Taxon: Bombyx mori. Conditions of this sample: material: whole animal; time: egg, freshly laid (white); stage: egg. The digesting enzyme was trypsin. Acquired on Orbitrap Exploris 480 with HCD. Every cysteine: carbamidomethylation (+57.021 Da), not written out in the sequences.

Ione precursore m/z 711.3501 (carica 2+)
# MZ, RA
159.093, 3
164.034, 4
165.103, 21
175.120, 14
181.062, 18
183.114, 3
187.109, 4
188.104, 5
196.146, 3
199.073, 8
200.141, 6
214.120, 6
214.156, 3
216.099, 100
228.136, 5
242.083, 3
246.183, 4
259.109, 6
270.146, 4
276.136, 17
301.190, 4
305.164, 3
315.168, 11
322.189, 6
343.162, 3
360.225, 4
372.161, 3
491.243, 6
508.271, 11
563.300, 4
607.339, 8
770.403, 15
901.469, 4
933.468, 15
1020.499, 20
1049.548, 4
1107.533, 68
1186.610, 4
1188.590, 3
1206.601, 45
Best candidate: SQVSSYYVWFR, probability 0.99
Mods: none
Formula: C68H92N16O18
Order not fixed by the main ion series: S1-Q2
Marked peaks: 175.120 = y1, 322.189 = y2, 508.271 = y3, 607.339 = y4, 770.403 = y5, 933.468 = y6, 1020.499 = y7, 1107.533 = y8, 1206.601 = y9, 216.099 = b2, 315.168 = b3, 305.164 = y2-NH3, 491.243 = y3-NH3, 1188.590 = y9-H2O, 199.073 = b2-NH3, 188.104 = a2, 187.109 = int. VS, 200.141 = int. QV-CO, 228.136 = int. QV, 159.093 = imm(W)